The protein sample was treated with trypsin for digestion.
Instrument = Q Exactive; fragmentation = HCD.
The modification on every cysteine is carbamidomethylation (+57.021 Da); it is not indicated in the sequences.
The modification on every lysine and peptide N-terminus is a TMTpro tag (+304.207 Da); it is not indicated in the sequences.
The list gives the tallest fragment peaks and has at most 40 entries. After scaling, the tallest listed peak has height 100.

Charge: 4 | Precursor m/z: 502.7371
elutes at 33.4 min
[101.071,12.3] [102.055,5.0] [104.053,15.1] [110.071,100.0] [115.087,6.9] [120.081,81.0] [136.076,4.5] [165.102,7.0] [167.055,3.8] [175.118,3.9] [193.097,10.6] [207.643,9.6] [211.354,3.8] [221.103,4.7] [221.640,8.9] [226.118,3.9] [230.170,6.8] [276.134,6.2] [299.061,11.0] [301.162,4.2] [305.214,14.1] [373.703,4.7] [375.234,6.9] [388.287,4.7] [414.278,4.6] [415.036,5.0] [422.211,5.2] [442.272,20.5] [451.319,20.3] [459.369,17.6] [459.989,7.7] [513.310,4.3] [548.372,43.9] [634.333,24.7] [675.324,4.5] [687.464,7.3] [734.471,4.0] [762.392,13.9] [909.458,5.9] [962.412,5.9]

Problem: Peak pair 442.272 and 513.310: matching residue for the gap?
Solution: Peak-to-peak difference 71.038; matches alanine (A), residue mass 71.037.

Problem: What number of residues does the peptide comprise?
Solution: 13 amino acid residues.

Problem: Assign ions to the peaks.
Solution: [(101.071, "Q immonium"), (102.055, "E immonium"), (104.053, "M immonium"), (110.071, "H immonium"), (120.081, "F immonium"), (221.640, "b1++"), (276.134, "int FQ"), (305.214, "whole tag"), (375.234, "y3"), (414.278, "a1"), (442.272, "b1"), (513.310, "b2"), (634.333, "y5"), (762.392, "y6"), (909.458, "y7"), (962.412, "b5")]

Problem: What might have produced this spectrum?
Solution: HACCEHFQMQLRS 99%

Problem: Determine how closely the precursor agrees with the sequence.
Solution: The computed m/z is 502.7372; the error is therefore -0.2 ppm.

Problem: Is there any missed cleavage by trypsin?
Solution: 1, on the C-terminal side of R12.

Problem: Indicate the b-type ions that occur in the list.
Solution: b1, b2 and b5.